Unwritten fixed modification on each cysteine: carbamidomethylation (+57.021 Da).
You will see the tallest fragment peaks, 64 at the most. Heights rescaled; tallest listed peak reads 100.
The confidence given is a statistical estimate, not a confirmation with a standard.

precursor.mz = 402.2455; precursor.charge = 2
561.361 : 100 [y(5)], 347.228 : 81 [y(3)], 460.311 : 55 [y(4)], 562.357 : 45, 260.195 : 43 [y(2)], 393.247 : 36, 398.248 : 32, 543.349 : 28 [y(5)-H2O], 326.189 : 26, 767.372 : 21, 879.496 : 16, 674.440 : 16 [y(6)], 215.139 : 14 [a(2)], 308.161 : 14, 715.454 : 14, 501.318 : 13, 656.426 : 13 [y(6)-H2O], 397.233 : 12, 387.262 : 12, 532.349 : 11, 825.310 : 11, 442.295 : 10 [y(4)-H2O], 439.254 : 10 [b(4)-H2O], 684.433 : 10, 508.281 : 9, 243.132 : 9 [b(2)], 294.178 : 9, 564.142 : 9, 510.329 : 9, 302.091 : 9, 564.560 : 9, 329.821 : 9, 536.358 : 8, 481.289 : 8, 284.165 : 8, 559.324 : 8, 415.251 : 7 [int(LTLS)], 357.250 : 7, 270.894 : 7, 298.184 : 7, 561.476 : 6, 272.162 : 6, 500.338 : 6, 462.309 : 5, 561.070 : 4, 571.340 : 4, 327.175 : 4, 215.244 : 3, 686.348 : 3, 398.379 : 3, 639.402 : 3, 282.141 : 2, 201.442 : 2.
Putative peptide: ELTLSIK
Reliability: confident
Mods: none
Molecular formula: C36H66N8O12
Precursor mass error: -4.4 ppm
Explained intensity: 47%
Cleavages seen: 5 of 6
Measured neutral mass: 802.476 Da
Stretches of unproven order: I6-K7

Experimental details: Enzyme used for proteolysis: trypsin. Data were collected on timsTOF Pro.